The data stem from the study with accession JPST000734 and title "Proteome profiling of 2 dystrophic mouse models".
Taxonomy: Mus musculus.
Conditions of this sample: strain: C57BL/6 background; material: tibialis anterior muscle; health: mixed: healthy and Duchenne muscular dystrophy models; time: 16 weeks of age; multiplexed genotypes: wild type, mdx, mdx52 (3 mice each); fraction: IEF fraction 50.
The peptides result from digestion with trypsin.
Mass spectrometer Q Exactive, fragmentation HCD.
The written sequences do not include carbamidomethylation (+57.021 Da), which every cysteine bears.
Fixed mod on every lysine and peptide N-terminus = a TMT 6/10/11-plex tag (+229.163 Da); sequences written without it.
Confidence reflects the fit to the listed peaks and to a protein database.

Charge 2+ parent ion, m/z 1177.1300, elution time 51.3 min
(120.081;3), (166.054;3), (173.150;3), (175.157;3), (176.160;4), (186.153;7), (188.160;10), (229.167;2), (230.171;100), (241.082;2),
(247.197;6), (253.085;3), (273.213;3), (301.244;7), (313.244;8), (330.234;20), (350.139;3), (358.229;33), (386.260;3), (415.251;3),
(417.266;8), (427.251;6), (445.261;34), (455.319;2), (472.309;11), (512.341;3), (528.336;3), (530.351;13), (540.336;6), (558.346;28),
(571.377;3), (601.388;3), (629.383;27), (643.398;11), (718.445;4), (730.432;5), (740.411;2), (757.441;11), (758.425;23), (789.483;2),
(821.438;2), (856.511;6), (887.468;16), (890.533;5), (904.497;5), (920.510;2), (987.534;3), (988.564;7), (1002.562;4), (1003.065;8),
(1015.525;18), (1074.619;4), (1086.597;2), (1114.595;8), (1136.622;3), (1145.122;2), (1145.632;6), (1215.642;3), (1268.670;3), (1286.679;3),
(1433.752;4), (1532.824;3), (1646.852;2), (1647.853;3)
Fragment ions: 166.05 (y1 +M[Oxidation]); 253.09 (y2 +S); 350.14 (y3 +P); 821.44 (y5 +NK); 920.51 (y6 +V); 358.23 (b1 +Q); 445.26 (b2 +S); 558.35 (b3 +L); 629.38 (b4 +A); 758.43 (b5 +E); 887.47 (b6 +E); 1015.53 (b7 +Q); 1114.60 (b8 +V); 1215.64 (b9 +T); 1286.68 (b10 +A); 1433.75 (b11 +F); 1532.82 (b12 +V); 1646.85 (b13 +N); 1002.56 (b14++ +K); 643.40 (y4-CH4SO); 757.44 (y5-CH4SO); 856.51 (y6-CH4SO); 1074.62 (y8-CH4SO); 427.25 (b2-H2O); 540.34 (b3-H2O); 740.41 (b5-H2O); 1268.67 (b10-H2O); 330.23 (a1); 417.27 (a2); 530.35 (a3); 601.39 (a4); 730.43 (a5); 987.53 (a7); 1086.60 (a8); 1145.12 (precursor-CH4SO++); 455.32 (internal KP); 472.31 (internal NK); 571.38 (internal VNK); 718.45 (internal FVNK); 120.08 (F immonium); 230.17 (tag ion); 1003.07 (b14++ isotope); 1647.85 (b13 isotope)
Proposed peptide: QSLAEEQVTAFVNKPSM[Oxidation] (99%)
Modifications: oxidation on M17
Chemical formula: C97[13C]8H171N23[15N]2O33S
Mass error: +2.3 ppm
Share of listed intensity explained: 83%
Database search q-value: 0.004
Protein: Junctophilin-1 (Jph1, Q9ET80)
Position in protein: 500-516
Species: Mus musculus
Neutral mass: 2352.245 Da
Residues whose order the peaks leave open: none